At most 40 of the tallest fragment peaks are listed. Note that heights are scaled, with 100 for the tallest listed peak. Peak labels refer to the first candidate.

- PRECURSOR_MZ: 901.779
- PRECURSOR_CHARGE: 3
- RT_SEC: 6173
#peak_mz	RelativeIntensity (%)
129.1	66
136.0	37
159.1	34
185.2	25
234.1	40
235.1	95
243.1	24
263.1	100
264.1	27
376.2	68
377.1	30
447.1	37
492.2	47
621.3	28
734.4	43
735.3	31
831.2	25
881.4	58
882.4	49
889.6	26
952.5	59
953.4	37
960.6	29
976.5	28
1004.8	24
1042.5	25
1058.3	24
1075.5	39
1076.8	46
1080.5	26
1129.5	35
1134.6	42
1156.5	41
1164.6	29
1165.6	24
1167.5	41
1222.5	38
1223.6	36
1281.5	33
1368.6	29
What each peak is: 234.1 y2 +SK | 492.2 y4 +EE | 621.3 y5 +E | 734.4 y6 +L | 881.4 y7 +F | 952.5 y8 +A | 1080.5 y9 +Q | 1167.5 y10 +S | 1281.5 y11 +N | 1368.6 y12 +S | 1129.5 y20++ | 1164.6 y21++ +A | 263.1 b2 +DF | 376.2 b3 +L | 447.1 b4 +A | 960.6 b9 | 1075.5 b10 +D | 1222.5 b11 +F | 1042.5 b19++ | 129.1 y1-H2O | 976.5 b18-H2O++ | 235.1 a2 | 953.4 y8 iso1 | 1223.6 b11 iso1
Top hit: DFLASALNKDFLSNSQAFLEEESK
Estimated confidence: 0.99
Mods: none
Calculated monoisotopic mass: 2702.3075 Da
Intensity explained: 68%
Bonds covered: 16 of 23

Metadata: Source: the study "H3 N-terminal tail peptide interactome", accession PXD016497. The sample was taken from Xenopus laevis. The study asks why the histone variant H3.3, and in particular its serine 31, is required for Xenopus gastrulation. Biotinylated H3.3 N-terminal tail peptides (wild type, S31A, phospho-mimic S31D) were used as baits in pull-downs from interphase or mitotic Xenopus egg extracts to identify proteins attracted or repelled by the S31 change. Sample details: material: egg extract; extract: biotinylated H3.3 N-terminal tail peptide pull-down, streptavidin beads. The protease here was trypsin. Acquisition details: instrument Orbitrap Fusion, fragmentation HCD. The fragment scans are low resolution (about ±0.5 m/z).